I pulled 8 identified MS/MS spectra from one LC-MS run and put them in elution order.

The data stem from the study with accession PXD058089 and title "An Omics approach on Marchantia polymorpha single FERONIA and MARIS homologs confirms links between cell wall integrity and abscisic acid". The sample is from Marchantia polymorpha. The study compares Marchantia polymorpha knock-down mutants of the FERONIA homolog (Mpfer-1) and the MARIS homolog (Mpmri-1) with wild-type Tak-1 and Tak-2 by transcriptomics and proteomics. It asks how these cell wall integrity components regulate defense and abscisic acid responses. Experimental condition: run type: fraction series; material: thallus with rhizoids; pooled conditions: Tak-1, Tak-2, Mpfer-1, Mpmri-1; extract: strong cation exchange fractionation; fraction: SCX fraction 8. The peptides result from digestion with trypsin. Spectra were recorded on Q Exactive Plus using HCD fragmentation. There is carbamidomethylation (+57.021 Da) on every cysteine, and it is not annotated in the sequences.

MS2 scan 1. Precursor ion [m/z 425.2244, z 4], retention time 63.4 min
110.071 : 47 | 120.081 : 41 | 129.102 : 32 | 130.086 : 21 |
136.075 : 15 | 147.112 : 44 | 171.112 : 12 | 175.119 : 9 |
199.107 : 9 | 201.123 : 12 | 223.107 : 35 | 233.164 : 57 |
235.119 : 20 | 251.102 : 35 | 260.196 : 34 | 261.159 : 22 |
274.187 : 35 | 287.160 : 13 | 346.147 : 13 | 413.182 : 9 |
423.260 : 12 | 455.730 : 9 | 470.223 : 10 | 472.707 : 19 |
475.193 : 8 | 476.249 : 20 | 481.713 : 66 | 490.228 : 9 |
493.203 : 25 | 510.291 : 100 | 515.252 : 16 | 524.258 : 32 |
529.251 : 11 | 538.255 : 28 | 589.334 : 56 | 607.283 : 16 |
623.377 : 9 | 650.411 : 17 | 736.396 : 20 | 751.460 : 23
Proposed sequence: HPEEPKEDIISYIK (prob. 99%)
Chemical formula: C77H120N18O25 | Calculated mass: 1696.8672 Da | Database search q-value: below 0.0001 | Taxon: Marchantia polymorpha
Fragment assignments:
110.071 : 47 = Imm-H | 120.081 : 41 = ? | 129.102 : 32 = y1-H2O | 130.086 : 21 = y1-NH3 |
136.075 : 15 = Imm-Y | 147.112 : 44 = y1 | 171.112 : 12 = ? | 175.119 : 9 = ? |
199.107 : 9 = ? | 201.123 : 12 = int IS | 223.107 : 35 = int SY-CO | 233.164 : 57 = ? |
235.119 : 20 = b2 | 251.102 : 35 = int SY | 260.196 : 34 = y2 | 261.159 : 22 = ? |
274.187 : 35 = ? | 287.160 : 13 = ? | 346.147 : 13 = b3-H2O | 413.182 : 9 = ? |
423.260 : 12 = y3 | 455.730 : 9 = ? | 470.223 : 10 = int PKED | 472.707 : 19 = b8-H2O^2 |
475.193 : 8 = b4-H2O | 476.249 : 20 = ? | 481.713 : 66 = b8^2 | 490.228 : 9 = ? |
493.203 : 25 = b4 | 510.291 : 100 = y4 | 515.252 : 16 = ? | 524.258 : 32 = ? |
529.251 : 11 = b9-H2O^2 | 538.255 : 28 = b9^2 | 589.334 : 56 = ? | 607.283 : 16 = ? |
623.377 : 9 = y5 | 650.411 : 17 = ? | 736.396 : 20 = ? | 751.460 : 23 = ?

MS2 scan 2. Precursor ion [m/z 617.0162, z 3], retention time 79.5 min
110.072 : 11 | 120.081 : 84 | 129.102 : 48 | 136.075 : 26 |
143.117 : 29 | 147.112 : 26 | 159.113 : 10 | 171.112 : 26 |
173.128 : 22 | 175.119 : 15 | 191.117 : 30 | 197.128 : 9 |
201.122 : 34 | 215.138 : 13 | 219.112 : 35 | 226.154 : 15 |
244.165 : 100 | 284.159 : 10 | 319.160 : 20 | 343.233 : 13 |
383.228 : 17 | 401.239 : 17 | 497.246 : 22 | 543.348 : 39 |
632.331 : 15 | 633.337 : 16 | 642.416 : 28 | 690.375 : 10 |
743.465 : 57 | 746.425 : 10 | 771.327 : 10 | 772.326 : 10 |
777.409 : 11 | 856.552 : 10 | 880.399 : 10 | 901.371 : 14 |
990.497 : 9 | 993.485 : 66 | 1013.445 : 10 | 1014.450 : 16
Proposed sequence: IGIKDYSTDITVTVVPK (prob. 99%)
Chemical formula: C84H141N19O27 | Calculated mass: 1848.0244 Da | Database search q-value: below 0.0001
Fragment assignments:
110.072 : 11 = ? | 120.081 : 84 = ? | 129.102 : 48 = y1-H2O | 136.075 : 26 = Imm-Y |
143.117 : 29 = a2 | 147.112 : 26 = y1 | 159.113 : 10 = ? | 171.112 : 26 = b2 |
173.128 : 22 = int TV-CO | 175.119 : 15 = ? | 191.117 : 30 = ? | 197.128 : 9 = int VP |
201.122 : 34 = int TV | 215.138 : 13 = int IT | 219.112 : 35 = ? | 226.154 : 15 = y2-H2O |
244.165 : 100 = y2 | 284.159 : 10 = ? | 319.160 : 20 = ? | 343.233 : 13 = y3 |
383.228 : 17 = ? | 401.239 : 17 = int TVTV | 497.246 : 22 = b9^2 | 543.348 : 39 = y5 |
632.331 : 15 = ? | 633.337 : 16 = ? | 642.416 : 28 = y6 | 690.375 : 10 = b6 |
743.465 : 57 = y7 | 746.425 : 10 = ? | 771.327 : 10 = ? | 772.326 : 10 = ? |
777.409 : 11 = b7 | 856.552 : 10 = y8 | 880.399 : 10 = ? | 901.371 : 14 = ? |
990.497 : 9 = ? | 993.485 : 66 = b9 | 1013.445 : 10 = ? | 1014.450 : 16 = ?

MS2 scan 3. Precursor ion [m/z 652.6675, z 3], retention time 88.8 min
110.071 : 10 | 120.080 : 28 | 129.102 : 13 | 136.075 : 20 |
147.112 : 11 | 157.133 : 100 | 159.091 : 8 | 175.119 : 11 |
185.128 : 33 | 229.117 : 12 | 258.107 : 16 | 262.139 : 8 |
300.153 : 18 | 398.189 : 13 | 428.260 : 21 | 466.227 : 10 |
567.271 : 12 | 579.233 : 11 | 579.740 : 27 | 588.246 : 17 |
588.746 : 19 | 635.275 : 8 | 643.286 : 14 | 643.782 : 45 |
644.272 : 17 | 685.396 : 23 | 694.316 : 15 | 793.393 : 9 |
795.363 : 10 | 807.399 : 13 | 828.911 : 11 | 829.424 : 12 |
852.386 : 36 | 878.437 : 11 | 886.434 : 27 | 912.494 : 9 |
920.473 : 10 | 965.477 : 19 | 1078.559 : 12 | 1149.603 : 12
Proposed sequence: ALDAAVEHALLGPMTGFDK (prob. 99%)
Chemical formula: C87H138N22O27S | Calculated mass: 1954.9822 Da | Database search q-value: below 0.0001 | Taxon: Marchantia polymorpha
Fragment assignments:
110.071 : 10 = Imm-H | 120.080 : 28 = Imm-F | 129.102 : 13 = y1-H2O | 136.075 : 20 = ? |
147.112 : 11 = y1 | 157.133 : 100 = a2 | 159.091 : 8 = ? | 175.119 : 11 = ? |
185.128 : 33 = b2 | 229.117 : 12 = int LD | 258.107 : 16 = int DAA | 262.139 : 8 = y2 |
300.153 : 18 = b3 | 398.189 : 13 = y7^2 | 428.260 : 21 = ? | 466.227 : 10 = y4 |
567.271 : 12 = y5 | 579.233 : 11 = ? | 579.740 : 27 = ? | 588.246 : 17 = ? |
588.746 : 19 = ? | 635.275 : 8 = ? | 643.286 : 14 = ? | 643.782 : 45 = ? |
644.272 : 17 = ? | 685.396 : 23 = ? | 694.316 : 15 = ? | 793.393 : 9 = y15^2 |
795.363 : 10 = y7 | 807.399 : 13 = b8 | 828.911 : 11 = y16^2 | 829.424 : 12 = ? |
852.386 : 36 = y8 | 878.437 : 11 = b9 | 886.434 : 27 = y17^2 | 912.494 : 9 = ? |
920.473 : 10 = ? | 965.477 : 19 = y9 | 1078.559 : 12 = y10 | 1149.603 : 12 = y11

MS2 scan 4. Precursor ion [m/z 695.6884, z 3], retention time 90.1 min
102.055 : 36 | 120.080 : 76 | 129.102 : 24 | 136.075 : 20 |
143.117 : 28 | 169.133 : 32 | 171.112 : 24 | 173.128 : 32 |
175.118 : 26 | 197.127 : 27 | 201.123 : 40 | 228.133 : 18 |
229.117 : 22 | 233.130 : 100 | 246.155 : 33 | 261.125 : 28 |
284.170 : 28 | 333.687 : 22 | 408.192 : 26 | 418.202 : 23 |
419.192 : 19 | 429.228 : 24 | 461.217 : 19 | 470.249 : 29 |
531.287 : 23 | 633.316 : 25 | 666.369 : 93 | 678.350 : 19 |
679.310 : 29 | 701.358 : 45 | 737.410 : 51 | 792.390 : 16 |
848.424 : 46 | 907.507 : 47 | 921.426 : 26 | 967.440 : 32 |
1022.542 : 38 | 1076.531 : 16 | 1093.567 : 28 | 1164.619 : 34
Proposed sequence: M[Oxidation]LFGVDIEAADGLAPVWHK (prob. 99%)
Chemical formula: C96H145N23O27S | Calculated mass: 2084.0401 Da | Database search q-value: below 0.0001 | Taxon: Marchantia polymorpha
Fragment assignments:
102.055 : 36 = Imm-E | 120.080 : 76 = Imm-F | 129.102 : 24 = y1-H2O | 136.075 : 20 = ? |
143.117 : 28 = int GL-CO | 169.133 : 32 = ? | 171.112 : 24 = int GL | 173.128 : 32 = ? |
175.118 : 26 = ? | 197.127 : 27 = b2-CH4SO | 201.123 : 40 = int DI-CO | 228.133 : 18 = ? |
229.117 : 22 = int DI | 233.130 : 100 = a2 | 246.155 : 33 = ? | 261.125 : 28 = b2 |
284.170 : 28 = y2 | 333.687 : 22 = y5^2 | 408.192 : 26 = b3 | 418.202 : 23 = ? |
419.192 : 19 = int FGVD | 429.228 : 24 = ? | 461.217 : 19 = ? | 470.249 : 29 = y3 |
531.287 : 23 = ? | 633.316 : 25 = ? | 666.369 : 93 = y5 | 678.350 : 19 = ? |
679.310 : 29 = b6 | 701.358 : 45 = ? | 737.410 : 51 = y6 | 792.390 : 16 = b7 |
848.424 : 46 = ? | 907.507 : 47 = y8 | 921.426 : 26 = b8 | 967.440 : 32 = ? |
1022.542 : 38 = y9 | 1076.531 : 16 = y10-NH3 | 1093.567 : 28 = y10 | 1164.619 : 34 = y11

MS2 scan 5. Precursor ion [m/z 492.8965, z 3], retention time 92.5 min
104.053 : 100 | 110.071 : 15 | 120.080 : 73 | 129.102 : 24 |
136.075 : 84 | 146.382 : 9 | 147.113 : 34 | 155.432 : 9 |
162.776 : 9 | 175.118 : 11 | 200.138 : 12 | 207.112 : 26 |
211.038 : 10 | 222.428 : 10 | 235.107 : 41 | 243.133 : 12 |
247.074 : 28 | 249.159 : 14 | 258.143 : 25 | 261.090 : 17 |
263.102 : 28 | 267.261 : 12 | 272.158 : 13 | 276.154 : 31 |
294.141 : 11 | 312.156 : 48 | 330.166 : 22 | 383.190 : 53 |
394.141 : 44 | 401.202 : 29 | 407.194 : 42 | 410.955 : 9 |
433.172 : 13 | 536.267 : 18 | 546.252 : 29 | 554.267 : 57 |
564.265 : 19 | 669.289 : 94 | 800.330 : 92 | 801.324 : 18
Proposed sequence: ESLAYIMDFMEK (prob. 99%)
Chemical formula: C66H101N13O21S2 | Calculated mass: 1475.6676 Da | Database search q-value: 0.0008
Fragment assignments:
104.053 : 100 = Imm-M | 110.071 : 15 = ? | 120.080 : 73 = Imm-F | 129.102 : 24 = y1-H2O |
136.075 : 84 = Imm-Y | 146.382 : 9 = ? | 147.113 : 34 = y1 | 155.432 : 9 = ? |
162.776 : 9 = ? | 175.118 : 11 = ? | 200.138 : 12 = ? | 207.112 : 26 = int AY-CO |
211.038 : 10 = ? | 222.428 : 10 = ? | 235.107 : 41 = int AY | 243.133 : 12 = ? |
247.074 : 28 = int MD | 249.159 : 14 = ? | 258.143 : 25 = y2-H2O | 261.090 : 17 = int ME |
263.102 : 28 = int DF | 267.261 : 12 = ? | 272.158 : 13 = int SLA | 276.154 : 31 = y2 |
294.141 : 11 = ? | 312.156 : 48 = b3-H2O | 330.166 : 22 = b3 | 383.190 : 53 = b4-H2O |
394.141 : 44 = int MDF | 401.202 : 29 = b4 | 407.194 : 42 = y3 | 410.955 : 9 = ? |
433.172 : 13 = ? | 536.267 : 18 = a5 | 546.252 : 29 = b5-H2O | 554.267 : 57 = y4 |
564.265 : 19 = b5 | 669.289 : 94 = y5 | 800.330 : 92 = y6 | 801.324 : 18 = ?

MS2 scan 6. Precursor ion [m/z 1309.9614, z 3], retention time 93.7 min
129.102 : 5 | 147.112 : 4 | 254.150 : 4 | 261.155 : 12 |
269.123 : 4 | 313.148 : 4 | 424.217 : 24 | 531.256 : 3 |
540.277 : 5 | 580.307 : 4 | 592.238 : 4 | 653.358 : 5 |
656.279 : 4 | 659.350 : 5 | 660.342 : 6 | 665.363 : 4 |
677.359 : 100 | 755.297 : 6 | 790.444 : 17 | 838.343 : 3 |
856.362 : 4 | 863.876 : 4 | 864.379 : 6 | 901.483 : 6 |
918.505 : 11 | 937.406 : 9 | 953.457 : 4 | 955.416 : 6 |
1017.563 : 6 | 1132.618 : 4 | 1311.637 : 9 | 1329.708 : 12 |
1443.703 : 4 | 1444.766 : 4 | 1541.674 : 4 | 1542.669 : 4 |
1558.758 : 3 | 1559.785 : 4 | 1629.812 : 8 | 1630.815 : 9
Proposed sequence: M[Oxidation]GGTTQYTVNNQMVNATLMNIADNPTNVQLPGVYNK (prob. 90%)
Chemical formula: C166H267N47O57S3 | Calculated mass: 3926.8601 Da | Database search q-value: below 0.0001
Fragment assignments:
129.102 : 5 = y1-H2O | 147.112 : 4 = y1 | 254.150 : 4 = int PGV | 261.155 : 12 = y2 |
269.123 : 4 = ? | 313.148 : 4 = int NPT | 424.217 : 24 = y3 | 531.256 : 3 = int PGVYN |
540.277 : 5 = int PTNVQ | 580.307 : 4 = y5 | 592.238 : 4 = b6 | 653.358 : 5 = int PTNVQL |
656.279 : 4 = ? | 659.350 : 5 = ? | 660.342 : 6 = y6-NH3 | 665.363 : 4 = y12^2 |
677.359 : 100 = y6 | 755.297 : 6 = b7 | 790.444 : 17 = y7 | 838.343 : 3 = b8-H2O |
856.362 : 4 = b8 | 863.876 : 4 = ? | 864.379 : 6 = ? | 901.483 : 6 = y8-NH3 |
918.505 : 11 = y8 | 937.406 : 9 = b9-H2O | 953.457 : 4 = ? | 955.416 : 6 = b9 |
1017.563 : 6 = y9 | 1132.618 : 4 = ? | 1311.637 : 9 = ? | 1329.708 : 12 = y12 |
1443.703 : 4 = ? | 1444.766 : 4 = ? | 1541.674 : 4 = b14 | 1542.669 : 4 = b14 13C |
1558.758 : 3 = y14 | 1559.785 : 4 = ? | 1629.812 : 8 = y15 | 1630.815 : 9 = y15 13C

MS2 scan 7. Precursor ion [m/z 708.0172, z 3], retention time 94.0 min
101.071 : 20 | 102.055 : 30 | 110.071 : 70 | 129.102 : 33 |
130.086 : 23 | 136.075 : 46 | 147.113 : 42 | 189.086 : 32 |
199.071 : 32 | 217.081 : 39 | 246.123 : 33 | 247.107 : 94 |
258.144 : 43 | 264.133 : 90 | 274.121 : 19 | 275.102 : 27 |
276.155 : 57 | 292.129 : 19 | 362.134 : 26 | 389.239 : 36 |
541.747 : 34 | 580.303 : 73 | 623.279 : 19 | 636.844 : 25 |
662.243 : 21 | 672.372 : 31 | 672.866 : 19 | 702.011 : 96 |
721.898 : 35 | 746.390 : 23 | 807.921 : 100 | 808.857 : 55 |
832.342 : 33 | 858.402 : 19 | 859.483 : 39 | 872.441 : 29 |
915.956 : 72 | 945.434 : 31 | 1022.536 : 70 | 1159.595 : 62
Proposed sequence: QYSEGDVAIHYLEEVIEK (prob. 99%)
Chemical formula: C95H144N22O33 | Calculated mass: 2121.0266 Da | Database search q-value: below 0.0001 | Taxon: Marchantia polymorpha
Fragment assignments:
101.071 : 20 = a1 | 102.055 : 30 = Imm-E | 110.071 : 70 = Imm-H | 129.102 : 33 = y1-H2O |
130.086 : 23 = y1-NH3 | 136.075 : 46 = Imm-Y | 147.113 : 42 = y1 | 189.086 : 32 = int SE-CO |
199.071 : 32 = int SE-H2O | 217.081 : 39 = int SE | 246.123 : 33 = ? | 247.107 : 94 = ? |
258.144 : 43 = y2-H2O | 264.133 : 90 = a2 | 274.121 : 19 = b2-H2O | 275.102 : 27 = b2-NH3 |
276.155 : 57 = y2 | 292.129 : 19 = b2 | 362.134 : 26 = b3-NH3 | 389.239 : 36 = y3 |
541.747 : 34 = b10-H2O^2 | 580.303 : 73 = y9^2 | 623.279 : 19 = b11-H2O^2 | 636.844 : 25 = y10^2 |
662.243 : 21 = b6-H2O | 672.372 : 31 = ? | 672.866 : 19 = ? | 702.011 : 96 = precursor-H2O^3 |
721.898 : 35 = y12^2 | 746.390 : 23 = y6 | 807.921 : 100 = y14^2 | 808.857 : 55 = b14-H2O^2 |
832.342 : 33 = b8-H2O | 858.402 : 19 = b15-H2O^2 | 859.483 : 39 = y7 | 872.441 : 29 = y15^2 |
915.956 : 72 = y16^2 | 945.434 : 31 = b9-H2O | 1022.536 : 70 = y8 | 1159.595 : 62 = y9

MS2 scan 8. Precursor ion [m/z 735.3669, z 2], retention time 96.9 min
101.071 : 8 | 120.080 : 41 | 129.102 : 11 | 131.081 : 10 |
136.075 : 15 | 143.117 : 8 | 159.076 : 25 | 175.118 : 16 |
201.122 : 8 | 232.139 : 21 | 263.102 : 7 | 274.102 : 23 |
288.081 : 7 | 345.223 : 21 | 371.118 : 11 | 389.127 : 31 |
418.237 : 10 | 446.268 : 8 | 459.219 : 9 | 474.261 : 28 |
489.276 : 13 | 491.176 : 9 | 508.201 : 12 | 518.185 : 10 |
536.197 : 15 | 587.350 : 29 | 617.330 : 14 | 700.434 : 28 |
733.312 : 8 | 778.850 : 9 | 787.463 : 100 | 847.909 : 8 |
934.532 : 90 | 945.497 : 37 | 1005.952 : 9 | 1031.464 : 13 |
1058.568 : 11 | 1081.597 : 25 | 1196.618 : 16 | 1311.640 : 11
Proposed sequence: TGDDFFSLLELGR (prob. 99%)
Chemical formula: C66H100N16O22 | Calculated mass: 1468.7198 Da | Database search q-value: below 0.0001 | Taxon: Marchantia polymorpha
Fragment assignments:
101.071 : 8 = ? | 120.080 : 41 = Imm-F | 129.102 : 11 = ? | 131.081 : 10 = a2 |
136.075 : 15 = ? | 143.117 : 8 = ? | 159.076 : 25 = b2 | 175.118 : 16 = y1 |
201.122 : 8 = int SL | 232.139 : 21 = y2 | 263.102 : 7 = int DF | 274.102 : 23 = b3 |
288.081 : 7 = int GDD | 345.223 : 21 = y3 | 371.118 : 11 = b4-H2O | 389.127 : 31 = b4 |
418.237 : 10 = ? | 446.268 : 8 = ? | 459.219 : 9 = ? | 474.261 : 28 = y4 |
489.276 : 13 = ? | 491.176 : 9 = ? | 508.201 : 12 = a5 | 518.185 : 10 = b5-H2O |
536.197 : 15 = b5 | 587.350 : 29 = y5 | 617.330 : 14 = ? | 700.434 : 28 = y6 |
733.312 : 8 = ? | 778.850 : 9 = ? | 787.463 : 100 = y7 | 847.909 : 8 = ? |
934.532 : 90 = y8 | 945.497 : 37 = ? | 1005.952 : 9 = ? | 1031.464 : 13 = ? |
1058.568 : 11 = ? | 1081.597 : 25 = y9 | 1196.618 : 16 = y10 | 1311.640 : 11 = y11